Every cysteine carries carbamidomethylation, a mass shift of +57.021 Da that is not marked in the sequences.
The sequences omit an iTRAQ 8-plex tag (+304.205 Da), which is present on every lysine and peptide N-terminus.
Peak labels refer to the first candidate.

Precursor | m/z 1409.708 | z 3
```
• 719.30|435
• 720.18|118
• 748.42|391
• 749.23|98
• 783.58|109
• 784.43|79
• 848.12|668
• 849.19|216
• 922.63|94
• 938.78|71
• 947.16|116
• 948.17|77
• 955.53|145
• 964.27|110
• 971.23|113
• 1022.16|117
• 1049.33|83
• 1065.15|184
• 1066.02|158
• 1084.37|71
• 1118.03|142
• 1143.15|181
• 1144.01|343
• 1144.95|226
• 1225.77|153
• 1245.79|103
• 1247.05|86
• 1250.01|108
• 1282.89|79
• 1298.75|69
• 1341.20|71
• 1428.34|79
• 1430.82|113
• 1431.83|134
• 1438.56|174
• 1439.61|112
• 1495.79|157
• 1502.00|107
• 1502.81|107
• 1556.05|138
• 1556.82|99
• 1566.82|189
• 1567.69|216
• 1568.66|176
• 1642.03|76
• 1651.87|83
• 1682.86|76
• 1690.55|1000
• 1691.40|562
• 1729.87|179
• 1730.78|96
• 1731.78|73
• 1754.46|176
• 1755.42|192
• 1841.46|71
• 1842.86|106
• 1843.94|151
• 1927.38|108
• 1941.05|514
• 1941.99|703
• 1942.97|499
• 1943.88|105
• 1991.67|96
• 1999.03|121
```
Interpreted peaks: 719.30 is y6, 720.18 is y6 13C, 748.42 is b12++, 1022.16 is y19++, 1144.01 is y22++, 1225.77 is b9, 1245.79 is y11, 1250.01 is y24++, 1430.82 is y13, 1495.79 is b12, 1502.00 is y29++, 1556.05 is b28++, 1566.82 is b13, 1567.69 is b13 13C, 1690.55 is b31++, 1729.87 is b14, 1730.78 is b14 13C, 1842.86 is b15, 1941.99 is b16, 1942.97 is b16 13C, 1991.67 is b36++, 1999.03 is b17
Potential peptides:
1. ALCGFTEAAAQAAYLVGVSDPNSQAGQQGLVEPTQFAR, 90%
PTMs: only the fixed ones
Elemental formula: C177[13C]7H288N51[15N]O60S
Calculated monoisotopic mass: 4226.1009 Da
Explained intensity: 47%
Cleavages seen: 14 of 37
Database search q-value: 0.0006

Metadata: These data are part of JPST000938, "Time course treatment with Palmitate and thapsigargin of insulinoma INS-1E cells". The analysed material came from Rattus rattus. Experimental condition: material: INS-1E insulinoma cells; strain: INS-1E. Digested with trypsin. Run on LTQ Orbitrap Velos, fragmented with CID. Fragment masses are of low resolution, good to about 0.5 m/z.